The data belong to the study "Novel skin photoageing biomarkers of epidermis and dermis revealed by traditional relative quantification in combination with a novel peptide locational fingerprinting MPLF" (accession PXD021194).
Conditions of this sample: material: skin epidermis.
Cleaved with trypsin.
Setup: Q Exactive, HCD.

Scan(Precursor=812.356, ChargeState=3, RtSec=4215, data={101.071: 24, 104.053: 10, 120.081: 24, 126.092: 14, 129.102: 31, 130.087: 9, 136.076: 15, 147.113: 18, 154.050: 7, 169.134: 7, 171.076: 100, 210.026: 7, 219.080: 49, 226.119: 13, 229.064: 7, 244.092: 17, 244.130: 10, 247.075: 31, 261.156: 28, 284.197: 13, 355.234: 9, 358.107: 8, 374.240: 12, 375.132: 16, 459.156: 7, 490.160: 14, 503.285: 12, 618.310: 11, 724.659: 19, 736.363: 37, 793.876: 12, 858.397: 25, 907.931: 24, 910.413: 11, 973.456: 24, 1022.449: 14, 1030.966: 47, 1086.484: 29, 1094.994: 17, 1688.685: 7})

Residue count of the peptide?
It has 19 residues.

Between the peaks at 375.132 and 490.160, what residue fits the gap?
The gap is 115.028, which matches aspartate (D), residue mass 115.027.

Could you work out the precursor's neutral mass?
2434.046 Da, from (m/z − 1.00728) × 3.

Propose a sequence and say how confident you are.
- N[Deamidated]MQDMVEDYRNKYEDEINK (confident, 98%)

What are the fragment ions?
101.071 [immonium Q], 104.053 [immonium M], 129.102 [y1-H2O], 130.087 [y1-NH3], 136.076 [immonium Y], 147.113 [y1], 219.080 [a2], 229.064 [b2-H2O], 244.092 [internal QD], 244.130 [y2-NH3], 247.075 [b2], 261.156 [y2], 358.107 [b3-NH3], 374.240 [y3], 375.132 [b3], 490.160 [b4], 503.285 [y4], 618.310 [y5], 736.363 [y11++], 793.876 [y12++], 858.397 [y13++], 907.931 [y14++], 910.413 [y7], 973.456 [y15++], 1022.449 [y16-NH3++], 1030.966 [y16++], 1086.484 [y17-NH3++], 1094.994 [y17++]

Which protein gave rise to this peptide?
Keratin, type II cytoskeletal 1 (KRT1, P04264), residues 258 to 276.